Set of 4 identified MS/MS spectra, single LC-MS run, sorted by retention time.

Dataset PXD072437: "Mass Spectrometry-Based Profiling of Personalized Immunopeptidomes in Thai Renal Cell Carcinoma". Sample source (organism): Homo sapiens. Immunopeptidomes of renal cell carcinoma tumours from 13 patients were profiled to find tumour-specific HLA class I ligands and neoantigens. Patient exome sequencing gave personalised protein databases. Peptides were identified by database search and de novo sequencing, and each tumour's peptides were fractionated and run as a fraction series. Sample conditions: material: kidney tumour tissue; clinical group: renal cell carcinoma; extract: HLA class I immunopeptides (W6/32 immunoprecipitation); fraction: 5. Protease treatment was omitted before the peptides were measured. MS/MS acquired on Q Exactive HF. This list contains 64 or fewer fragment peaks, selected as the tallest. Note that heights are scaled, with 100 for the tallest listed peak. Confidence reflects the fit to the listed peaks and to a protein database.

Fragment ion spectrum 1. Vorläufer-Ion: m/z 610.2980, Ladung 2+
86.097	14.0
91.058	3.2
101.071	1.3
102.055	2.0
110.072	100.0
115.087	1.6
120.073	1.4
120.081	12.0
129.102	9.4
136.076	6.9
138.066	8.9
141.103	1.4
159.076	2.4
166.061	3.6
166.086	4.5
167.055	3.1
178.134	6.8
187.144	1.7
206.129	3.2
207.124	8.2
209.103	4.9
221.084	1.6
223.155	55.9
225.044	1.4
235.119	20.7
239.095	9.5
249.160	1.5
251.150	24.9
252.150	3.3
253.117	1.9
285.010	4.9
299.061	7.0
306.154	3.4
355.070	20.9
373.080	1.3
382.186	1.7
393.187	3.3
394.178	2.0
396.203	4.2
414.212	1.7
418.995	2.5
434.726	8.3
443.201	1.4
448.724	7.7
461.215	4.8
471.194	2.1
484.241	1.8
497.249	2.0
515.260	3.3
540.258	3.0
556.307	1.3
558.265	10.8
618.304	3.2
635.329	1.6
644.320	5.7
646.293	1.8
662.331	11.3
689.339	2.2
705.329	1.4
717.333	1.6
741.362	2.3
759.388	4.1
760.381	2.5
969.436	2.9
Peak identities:
110.072  imm. H
223.155  a2
251.150  b2
235.119  internal-PH
86.097  imm. L/I
120.081  imm. F
662.331  b5
558.265  y5
207.124  internal-PH-CO
448.724  b7++
136.076  imm. Y
644.320  b5-H2O
209.103  internal-HA
461.215  y4
166.086  y1
396.203  b3-H2O
759.388  b6
306.154  internal-PHA
393.187  internal-PHAS
515.260  b4
540.258  y5-H2O
969.436  y8
159.076  internal-AS
741.362  b6-H2O
497.249  b4-H2O
253.117  y2
484.241  b8++
382.186  internal-FPH
414.212  b3
705.329  y6
443.201  y4-H2O
Proposed peptides:
1. HIYTFPHASF [good]
2. HIYTFPHSAF [speculative]
The evidence is split between these peptides.
Formula: C60H78N14O14
Error: -0.6 ppm
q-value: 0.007
Source protein: Butyrophilin subfamily 3 member A3 (BTN3A3, O00478)
Residues: 482-491
Residues whose order the peaks leave open: H1-I2

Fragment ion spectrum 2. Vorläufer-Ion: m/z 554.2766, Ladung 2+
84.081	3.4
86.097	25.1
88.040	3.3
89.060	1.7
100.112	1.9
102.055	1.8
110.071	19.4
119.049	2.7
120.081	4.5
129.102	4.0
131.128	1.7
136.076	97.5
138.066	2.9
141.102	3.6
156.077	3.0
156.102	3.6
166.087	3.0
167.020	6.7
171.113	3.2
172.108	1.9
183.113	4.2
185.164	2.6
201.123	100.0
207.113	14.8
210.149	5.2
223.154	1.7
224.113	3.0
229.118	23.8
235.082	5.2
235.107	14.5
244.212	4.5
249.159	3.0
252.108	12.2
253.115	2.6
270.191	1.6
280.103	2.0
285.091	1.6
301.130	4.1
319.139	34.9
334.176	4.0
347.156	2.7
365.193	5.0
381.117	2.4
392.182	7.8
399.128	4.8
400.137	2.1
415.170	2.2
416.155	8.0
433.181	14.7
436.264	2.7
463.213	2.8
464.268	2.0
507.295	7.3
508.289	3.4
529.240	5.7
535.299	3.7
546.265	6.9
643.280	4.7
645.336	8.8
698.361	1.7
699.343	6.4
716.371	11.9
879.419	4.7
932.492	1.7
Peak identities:
201.123  a2
136.076  imm. Y
319.139  y2
86.097  imm. L/I
229.118  b2
110.071  imm. H
207.113  internal-YA-CO
433.181  y3
235.107  internal-YA
252.108  internal-NH
716.371  y6
645.336  y5
416.155  y3-NH3
392.182  b3
546.265  y4
699.343  y6-NH3
529.240  y4-NH3
365.193  internal-INH
301.130  y2-H2O
334.176  internal-YAV
88.040  a1
171.113  internal-AV
224.113  internal-NH-CO
463.213  b4
415.170  y3-H2O
Proposed peptides:
1. DLYAVINHY [firm]
Formula: C52H74N12O15
Error: -0.9 ppm
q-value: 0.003
Source protein: Ubiquitin carboxyl-terminal hydrolase 19 (USP19, O94966)
Residues: 1150-1158
Residues whose order the peaks leave open: D1-L2, H8-Y9

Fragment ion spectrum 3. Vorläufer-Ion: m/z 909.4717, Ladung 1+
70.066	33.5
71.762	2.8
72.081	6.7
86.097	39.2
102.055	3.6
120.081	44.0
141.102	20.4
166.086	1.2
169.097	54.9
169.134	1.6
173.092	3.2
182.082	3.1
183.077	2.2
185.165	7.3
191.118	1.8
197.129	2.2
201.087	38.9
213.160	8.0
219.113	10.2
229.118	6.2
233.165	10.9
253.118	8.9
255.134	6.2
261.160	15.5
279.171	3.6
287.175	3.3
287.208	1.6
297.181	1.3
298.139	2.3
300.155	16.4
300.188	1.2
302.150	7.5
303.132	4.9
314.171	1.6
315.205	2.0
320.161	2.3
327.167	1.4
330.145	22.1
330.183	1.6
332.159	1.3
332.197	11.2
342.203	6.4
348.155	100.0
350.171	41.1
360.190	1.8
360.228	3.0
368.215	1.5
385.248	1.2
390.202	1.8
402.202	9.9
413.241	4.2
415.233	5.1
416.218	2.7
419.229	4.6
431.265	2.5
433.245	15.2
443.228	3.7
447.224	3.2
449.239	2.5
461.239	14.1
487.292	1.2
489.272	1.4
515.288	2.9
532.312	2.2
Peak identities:
348.155  b3
169.097  internal-PA
120.081  imm. F
350.171  y3
86.097  imm. L/I
201.087  b2
70.066  imm. P
141.102  internal-PA-CO
261.160  internal-FL
433.245  a4
461.239  b4
332.197  internal-AFL
233.165  internal-FL-CO
219.113  internal-AF
253.118  y2
213.160  internal-LV
185.165  internal-LV-CO
72.081  imm. V
443.228  b4-H2O
102.055  a1
173.092  a2
182.082  y1
360.228  internal-FLV
449.239  y4
431.265  internal-AFLV
320.161  a3
197.129  internal-VP
191.118  internal-AF-CO
169.134  internal-VP-CO
332.159  y3-H2O
Proposed peptides:
1. EAFLVPAY [good]
Formula: C45H64N8O12
Error: +0.1 ppm
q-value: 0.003
Source protein: Gamma-secretase subunit PEN-2 (PSENEN, Q9NZ42)
Residues: 40-47
Residues whose order the peaks leave open: E1-A2

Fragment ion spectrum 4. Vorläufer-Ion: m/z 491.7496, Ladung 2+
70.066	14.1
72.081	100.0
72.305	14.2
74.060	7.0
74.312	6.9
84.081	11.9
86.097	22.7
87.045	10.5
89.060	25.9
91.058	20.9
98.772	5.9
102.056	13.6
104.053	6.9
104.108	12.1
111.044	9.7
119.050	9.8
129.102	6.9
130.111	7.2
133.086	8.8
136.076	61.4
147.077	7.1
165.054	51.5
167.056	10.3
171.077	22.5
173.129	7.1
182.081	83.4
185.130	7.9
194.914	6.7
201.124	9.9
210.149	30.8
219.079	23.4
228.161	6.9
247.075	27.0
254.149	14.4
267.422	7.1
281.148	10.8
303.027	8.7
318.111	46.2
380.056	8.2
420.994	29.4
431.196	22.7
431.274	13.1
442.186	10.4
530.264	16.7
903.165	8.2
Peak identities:
72.081  imm. V
182.081  y1
136.076  imm. Y
318.111  b3
247.075  b2
219.079  a2
431.196  b4
86.097  imm. L/I
530.264  b5
281.148  y2
201.124  internal-TV
185.130  internal-AL
173.129  internal-TV-CO
74.060  imm. T
104.053  imm. M
Proposed peptides:
1. DMALVATVY [firm]
Formula: C44H71N9O14S
Error: +0.5 ppm
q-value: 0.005
Source protein: Pre-rRNA-processing protein TSR1 homolog (TSR1, Q2NL82)
Residues: 647-655
Residues whose order the peaks leave open: D1-M2, A6-T7